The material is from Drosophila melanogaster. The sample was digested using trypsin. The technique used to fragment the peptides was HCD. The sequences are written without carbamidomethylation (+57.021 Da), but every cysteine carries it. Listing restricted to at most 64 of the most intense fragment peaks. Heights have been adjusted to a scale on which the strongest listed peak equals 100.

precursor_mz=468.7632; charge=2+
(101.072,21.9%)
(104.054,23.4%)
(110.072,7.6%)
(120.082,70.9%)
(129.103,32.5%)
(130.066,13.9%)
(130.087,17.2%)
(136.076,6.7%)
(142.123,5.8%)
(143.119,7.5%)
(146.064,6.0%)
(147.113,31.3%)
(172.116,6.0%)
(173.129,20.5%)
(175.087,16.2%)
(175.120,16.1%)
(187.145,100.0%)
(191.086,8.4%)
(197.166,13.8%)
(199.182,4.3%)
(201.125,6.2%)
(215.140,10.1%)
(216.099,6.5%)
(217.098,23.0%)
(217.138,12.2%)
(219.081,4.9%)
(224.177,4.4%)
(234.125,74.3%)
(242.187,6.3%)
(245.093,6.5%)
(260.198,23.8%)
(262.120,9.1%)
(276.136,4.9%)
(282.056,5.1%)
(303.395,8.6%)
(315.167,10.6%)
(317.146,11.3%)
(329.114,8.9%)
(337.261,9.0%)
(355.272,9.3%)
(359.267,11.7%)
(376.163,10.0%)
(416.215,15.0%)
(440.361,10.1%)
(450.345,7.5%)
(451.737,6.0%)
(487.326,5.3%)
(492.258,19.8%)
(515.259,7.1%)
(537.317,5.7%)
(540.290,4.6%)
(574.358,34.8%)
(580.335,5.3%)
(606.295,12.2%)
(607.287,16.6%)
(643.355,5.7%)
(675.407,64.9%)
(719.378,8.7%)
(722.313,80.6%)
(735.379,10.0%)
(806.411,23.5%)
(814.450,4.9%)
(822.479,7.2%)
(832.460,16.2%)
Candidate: NFTSQVLK
Assignment confidence: almost certain
Could also be: -
Calculated mass: 935.5076 Da; Explained intensity: 42%; Cleavages seen: 7 of 7; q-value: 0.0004; Protein match: Probable methylcrotonoyl-CoA carboxylase beta chain, mitochondrial (Mccc2, Q9V9A7); Taxon: Drosophila melanogaster; Neutral mass: 935.512 Da; Order not fixed by the main ion series: none
Peaks accounted for: 147.113 y1 +K, 260.198 y2 +L, 359.267 y3 +V, 487.326 y4 +Q, 574.358 y5 +S, 675.407 y6 +T, 822.479 y7 +F, 262.120 b2 +NF, 129.103 y1-H2O, 130.087 y1-NH3, 242.187 y2-H2O, 245.093 b2-NH3, 234.125 a2, 315.167 SQV internal, 317.146 TSQ internal, 416.215 TSQV internal, 101.072 imm Q, 120.082 imm F